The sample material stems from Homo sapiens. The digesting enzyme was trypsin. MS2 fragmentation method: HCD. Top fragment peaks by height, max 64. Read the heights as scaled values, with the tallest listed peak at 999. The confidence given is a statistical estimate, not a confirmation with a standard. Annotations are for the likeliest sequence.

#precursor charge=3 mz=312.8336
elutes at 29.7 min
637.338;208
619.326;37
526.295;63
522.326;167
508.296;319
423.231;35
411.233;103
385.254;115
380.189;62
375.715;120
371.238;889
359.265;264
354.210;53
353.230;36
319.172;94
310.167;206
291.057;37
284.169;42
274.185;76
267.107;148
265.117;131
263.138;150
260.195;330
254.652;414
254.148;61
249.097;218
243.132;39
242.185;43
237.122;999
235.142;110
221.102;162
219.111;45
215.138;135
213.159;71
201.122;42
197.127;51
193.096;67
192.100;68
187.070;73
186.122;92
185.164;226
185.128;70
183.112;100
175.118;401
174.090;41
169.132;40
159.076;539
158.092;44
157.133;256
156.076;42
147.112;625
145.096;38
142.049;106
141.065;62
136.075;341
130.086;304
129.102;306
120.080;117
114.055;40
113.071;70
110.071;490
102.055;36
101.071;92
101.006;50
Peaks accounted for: 175.12 (y1 +R) | 274.19 (y2 +V) | 371.24 (y3 +P) | 186.12 (y3(2+)) | 508.30 (y4 +H) | 254.65 (y4(2+)) | 637.34 (y5 +E) | 319.17 (y5(2+)) | 375.72 (y6(2+) +I) | 411.23 (y7(2+) +A) | 187.07 (b2 +N(deam)A) | 158.09 (y1-NH3) | 353.23 (y3-H2O) | 354.21 (y3-NH3) | 619.33 (y5-H2O) | 310.17 (y5-H2O(2+)) | 159.08 (a2) | 380.19 (internal IEH) | 102.06 (imm(E)) | 110.07 (imm(H))
Candidates, best first: {"N(deam)AIEHPVR": 0.99}
Molecular formula: C40H65N13O13
Monoisotopic mass: 935.4825 Da
Mass error: -3.7 ppm
Explained intensity: 40%
Source protein: Transmembrane 9 superfamily member 2 (TM9SF2, Q99805)
Organism: Homo sapiens
Order not shown by the fragments: none